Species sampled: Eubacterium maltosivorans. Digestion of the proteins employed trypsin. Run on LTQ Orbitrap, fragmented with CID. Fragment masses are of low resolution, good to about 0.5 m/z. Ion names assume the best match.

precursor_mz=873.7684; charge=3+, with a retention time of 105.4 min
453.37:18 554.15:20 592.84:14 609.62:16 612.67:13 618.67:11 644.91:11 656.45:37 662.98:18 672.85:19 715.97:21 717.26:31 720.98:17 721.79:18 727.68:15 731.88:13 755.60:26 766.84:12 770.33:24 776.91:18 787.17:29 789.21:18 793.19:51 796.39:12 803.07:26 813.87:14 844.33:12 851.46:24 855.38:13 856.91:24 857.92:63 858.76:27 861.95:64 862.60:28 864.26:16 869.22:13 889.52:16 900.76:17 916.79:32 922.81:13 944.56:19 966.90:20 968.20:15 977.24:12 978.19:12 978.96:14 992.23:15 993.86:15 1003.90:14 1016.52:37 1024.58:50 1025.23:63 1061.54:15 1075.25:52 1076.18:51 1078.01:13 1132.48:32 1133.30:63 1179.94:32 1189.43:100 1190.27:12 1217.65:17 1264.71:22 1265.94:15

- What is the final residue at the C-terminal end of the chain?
  Arginine (R)

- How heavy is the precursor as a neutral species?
  Neutral mass = 3 × (m/z − 1.00728) = 2618.283 Da.

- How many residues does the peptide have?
  23 residues in total.

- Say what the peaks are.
  - 656.45: y12^2
- 717.26: y19^3
- 720.98: y13^2
- 755.60: y20^3
- 770.33: b7-H2O
- 793.19: y21^3
- 889.52: y8
- 916.79: y16^2
- 966.90: y17^2
- 1016.52: b9
- 1024.58: y18^2
- 1075.25: y19^2
- 1132.48: y20^2
- 1189.43: y21^2

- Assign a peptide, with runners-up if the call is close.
  EILDTDTVEYEGHDISLAAPFKR, firm, 99%

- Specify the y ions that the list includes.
  y8, y12, y13, y16, y17, y18, y19, y20 and y21.

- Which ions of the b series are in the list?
  b9.